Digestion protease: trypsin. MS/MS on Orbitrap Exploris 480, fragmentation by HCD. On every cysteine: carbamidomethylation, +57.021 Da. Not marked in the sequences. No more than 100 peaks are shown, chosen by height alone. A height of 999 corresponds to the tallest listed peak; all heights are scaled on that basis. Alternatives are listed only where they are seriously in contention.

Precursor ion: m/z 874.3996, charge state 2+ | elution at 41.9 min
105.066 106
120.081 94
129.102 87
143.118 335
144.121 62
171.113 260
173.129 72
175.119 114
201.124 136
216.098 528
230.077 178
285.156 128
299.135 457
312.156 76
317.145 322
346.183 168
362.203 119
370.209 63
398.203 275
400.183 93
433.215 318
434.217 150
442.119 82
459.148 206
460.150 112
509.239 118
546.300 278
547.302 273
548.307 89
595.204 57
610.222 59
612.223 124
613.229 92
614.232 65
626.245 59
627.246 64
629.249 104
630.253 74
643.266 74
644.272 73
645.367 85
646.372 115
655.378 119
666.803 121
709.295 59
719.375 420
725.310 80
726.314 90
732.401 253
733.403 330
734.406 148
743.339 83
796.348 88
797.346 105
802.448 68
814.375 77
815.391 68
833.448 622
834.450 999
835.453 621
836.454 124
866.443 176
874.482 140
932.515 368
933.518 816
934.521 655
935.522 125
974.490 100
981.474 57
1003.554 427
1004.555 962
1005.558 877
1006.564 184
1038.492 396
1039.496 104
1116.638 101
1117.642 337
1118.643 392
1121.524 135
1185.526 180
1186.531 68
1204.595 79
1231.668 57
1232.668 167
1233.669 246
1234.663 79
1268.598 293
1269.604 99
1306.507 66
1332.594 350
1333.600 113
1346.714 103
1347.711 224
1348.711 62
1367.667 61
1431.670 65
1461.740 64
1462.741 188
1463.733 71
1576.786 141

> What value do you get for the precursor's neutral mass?
1746.785 Da, calculated as (m/z − 1.00728) × 2.

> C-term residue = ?
The residue is lysine (K).

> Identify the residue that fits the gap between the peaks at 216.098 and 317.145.
That is a gap of 101.047, so it matches threonine (T) (residue mass 101.048).

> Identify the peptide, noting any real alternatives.
  SQTVFM(+15.99)GDFPLM(+15.99)TNK - 0.90

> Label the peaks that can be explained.
y3 362.203; y4 509.239; y6 719.375; y7 866.443; y8 981.474; y9 1038.492; y10 1185.526; y11 1332.594; y11 2+ 666.803; y12 1431.670; b2 216.098; b3 317.145; y1-H2O 129.102; y6-CH4SO 655.378; y7-CH4SO 802.448; y9-CH4SO 974.490; y10-CH4SO 1121.524; y11-CH4SO 1268.598; y12-CH4SO 1367.667; b3-H2O 299.135; b4-H2O 398.203; immonium F 120.081; y9 iso1 1039.496; y10 iso1 1186.531; y11-CH4SO iso1 1269.604; y11 iso1 1333.600

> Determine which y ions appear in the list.
y3, y4, y6, y7, y8, y9, y10, y11 and y12.

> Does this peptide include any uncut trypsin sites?
Missed cleavages: none.

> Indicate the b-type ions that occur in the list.
b2 and b3.